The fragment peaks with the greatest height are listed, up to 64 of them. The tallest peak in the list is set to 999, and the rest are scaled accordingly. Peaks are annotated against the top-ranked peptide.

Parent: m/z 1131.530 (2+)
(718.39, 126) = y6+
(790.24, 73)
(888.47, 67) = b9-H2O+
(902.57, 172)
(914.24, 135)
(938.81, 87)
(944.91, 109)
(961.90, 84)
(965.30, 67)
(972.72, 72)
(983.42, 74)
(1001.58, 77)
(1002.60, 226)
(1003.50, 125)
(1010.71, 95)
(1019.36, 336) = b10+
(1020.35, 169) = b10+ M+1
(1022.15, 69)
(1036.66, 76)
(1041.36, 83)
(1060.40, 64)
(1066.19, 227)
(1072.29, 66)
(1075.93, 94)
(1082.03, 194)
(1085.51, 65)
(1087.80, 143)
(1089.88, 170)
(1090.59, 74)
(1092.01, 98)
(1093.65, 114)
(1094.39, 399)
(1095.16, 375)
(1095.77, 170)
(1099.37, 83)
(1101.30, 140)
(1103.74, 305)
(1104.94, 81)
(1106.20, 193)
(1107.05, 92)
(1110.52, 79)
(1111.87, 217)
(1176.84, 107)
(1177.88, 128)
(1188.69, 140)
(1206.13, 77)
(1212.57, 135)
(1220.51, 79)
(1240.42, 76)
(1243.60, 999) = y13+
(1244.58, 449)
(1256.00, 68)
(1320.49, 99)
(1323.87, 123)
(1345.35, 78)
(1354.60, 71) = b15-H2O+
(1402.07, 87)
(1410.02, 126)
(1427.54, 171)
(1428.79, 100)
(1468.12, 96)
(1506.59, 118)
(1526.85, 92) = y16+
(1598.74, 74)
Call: SQGYDNAVAIPAGGAGDEEELAK (confidence 90%)
PTMs: none
Chemical formula: C95H148N26O38
Monoisotopic mass: 2261.0448 Da
Share of listed intensity explained: 20%
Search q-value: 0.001
Protein: 33 kDa subunit of oxygen evolving system of photosystem II (KP509_13G017600, A0A8T2TH01)
Protein positions: 248-270
Neutral mass: 2261.045 Da
Peptide ends: one end was not made by the enzyme
Order taken from the database: S1-A7, V8-I10, P11-D17, E18-K23

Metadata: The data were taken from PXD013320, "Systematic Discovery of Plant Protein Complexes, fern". The sample under study is from Ceratopteris richardii. Experimental condition: run type: fraction series; material: frond extract; extract: native extract, size exclusion chromatography. enzyme=trypsin. Run on Orbitrap Fusion. Fragment masses are of low resolution, good to about 0.5 m/z.